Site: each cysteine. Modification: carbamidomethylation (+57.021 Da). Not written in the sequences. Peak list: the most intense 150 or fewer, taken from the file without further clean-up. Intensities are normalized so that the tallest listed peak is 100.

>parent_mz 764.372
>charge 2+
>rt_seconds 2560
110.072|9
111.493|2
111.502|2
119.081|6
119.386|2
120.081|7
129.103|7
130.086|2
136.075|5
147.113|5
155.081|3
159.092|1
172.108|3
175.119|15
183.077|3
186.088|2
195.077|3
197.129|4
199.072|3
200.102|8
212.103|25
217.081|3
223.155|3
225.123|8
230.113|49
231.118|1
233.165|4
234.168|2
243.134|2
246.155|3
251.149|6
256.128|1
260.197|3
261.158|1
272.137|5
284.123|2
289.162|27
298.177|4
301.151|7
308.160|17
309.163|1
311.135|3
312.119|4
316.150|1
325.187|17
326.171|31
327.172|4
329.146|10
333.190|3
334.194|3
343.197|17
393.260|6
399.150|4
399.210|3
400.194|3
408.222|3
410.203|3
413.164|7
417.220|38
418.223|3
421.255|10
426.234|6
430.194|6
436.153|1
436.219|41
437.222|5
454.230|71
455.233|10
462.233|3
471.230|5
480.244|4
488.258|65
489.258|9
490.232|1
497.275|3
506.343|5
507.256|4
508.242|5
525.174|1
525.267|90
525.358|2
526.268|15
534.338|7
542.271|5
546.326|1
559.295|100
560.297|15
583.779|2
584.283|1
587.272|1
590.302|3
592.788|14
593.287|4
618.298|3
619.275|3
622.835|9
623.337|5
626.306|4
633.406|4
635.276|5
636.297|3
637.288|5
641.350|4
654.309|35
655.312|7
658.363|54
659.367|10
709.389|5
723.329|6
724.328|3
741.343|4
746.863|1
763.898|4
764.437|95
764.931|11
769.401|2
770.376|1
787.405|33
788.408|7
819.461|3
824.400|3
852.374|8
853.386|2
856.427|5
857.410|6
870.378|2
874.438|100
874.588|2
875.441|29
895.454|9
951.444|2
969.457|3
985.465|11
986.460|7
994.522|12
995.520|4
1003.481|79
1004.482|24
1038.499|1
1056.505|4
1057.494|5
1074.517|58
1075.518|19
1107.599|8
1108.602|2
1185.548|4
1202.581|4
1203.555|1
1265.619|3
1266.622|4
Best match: (-17.03)-QLTQAESEVAAQNR
How sure: confident
Not ruled out: none in contention
Mods: cyclisation to pyroglutamate on the N-terminus
Molecular formula: C62H102N20O25
Calculated monoisotopic mass: 1526.7325 Da
Share of listed intensity explained: 78%
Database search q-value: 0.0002
From protein: Tropomyosin (PSYICH_LOCUS13360, A0A9P0GJV2)
Position in protein: 77-90
Species: Psylliodes chrysocephalus
Precursor neutral mass: 1526.729 Da
Fragment matches:
172.108	internal-QA-CO
175.119	y1
197.129	a2
199.072	internal-ES-H2O
200.102	internal-QA
212.103	internal-TQ-H2O
217.081	internal-ES
225.123	b2
230.113	internal-TQ
231.118	internal-TQ iso1
272.137	y2-NH3
289.162	y2
298.177	a3
301.151	internal-TQA
308.160	b3-H2O
309.163	b3-H2O iso1
311.135	internal-QAE-H2O
316.150	internal-SEV
325.187	internal-LTQ-H2O
326.171	b3
327.172	b3 iso1
329.146	internal-QAE
343.197	internal-LTQ
399.210	y3-H2O
400.194	y3-NH3
417.220	y3
418.223	y3 iso1
426.234	a4
430.194	internal-TQAE
436.219	b4-H2O
437.222	b4-H2O iso1
454.230	b4
455.233	b4 iso1
471.230	y4-NH3
488.258	y4
489.258	y4 iso1
497.275	a5
507.256	b5-H2O
508.242	b5-NH3
525.267	b5
526.268	b5 iso1
542.271	y5-NH3
559.295	y5
560.297	y5 iso1
592.788	y11-H2O^2
593.287	y11-H2O^2 iso1
636.297	b6-H2O
637.288	b6-NH3
654.309	b6
655.312	b6 iso1
658.363	y6
659.367	y6 iso1
723.329	b7-H2O
724.328	b7-H2O iso1
741.343	b7
769.401	y7-H2O
770.376	y7-NH3
787.405	y7
788.408	y7 iso1
852.374	b8-H2O
856.427	y8-H2O
857.410	y8-NH3
870.378	b8
874.438	y8
875.441	y8 iso1
951.444	b9-H2O
969.457	b9
985.465	y9-H2O
986.460	y9-H2O iso1
1003.481	y9
1004.482	y9 iso1
1056.505	y10-H2O
1057.494	y10-NH3
1074.517	y10
1075.518	y10 iso1
1185.548	y11-NH3
1202.581	y11

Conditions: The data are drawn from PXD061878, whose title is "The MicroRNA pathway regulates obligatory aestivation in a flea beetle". Sample origin: Psylliodes chrysocephalus. Sample details: material: whole body, adult females (pool of 4). The protease used was trypsin. Acquisition details: instrument Q Exactive, fragmentation HCD.